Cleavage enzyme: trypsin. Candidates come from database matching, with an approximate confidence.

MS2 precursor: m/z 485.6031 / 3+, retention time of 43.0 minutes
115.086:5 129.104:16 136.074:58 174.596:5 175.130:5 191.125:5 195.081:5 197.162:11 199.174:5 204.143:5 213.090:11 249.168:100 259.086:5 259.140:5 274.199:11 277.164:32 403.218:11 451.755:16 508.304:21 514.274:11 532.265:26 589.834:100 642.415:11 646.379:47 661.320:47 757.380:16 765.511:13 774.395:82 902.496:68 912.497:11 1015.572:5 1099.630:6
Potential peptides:
  YLYIKLEEEVR [0.99]
PTMs: none
Elemental formula: C68H107N15O20
Calculated monoisotopic mass: 1453.7817 Da
Error: +4.0 ppm
Matched intensity: 85%
Bond coverage: 9 of 10
Order not fixed by the main ion series: V10-R11
Assignments: imm. Y = 136.074; a2 = 249.168; b2-H2O = 259.140; y2 = 274.199; b2 = 277.164; y3 = 403.218; y7++ = 451.755; y8++ = 508.304; y4-H2O = 514.274; y4 = 532.265; y9++ = 589.834; y10++ = 646.379; y5 = 661.320; y6-NH3 = 757.380; y6 = 774.395; y7 = 902.496; y8 = 1015.572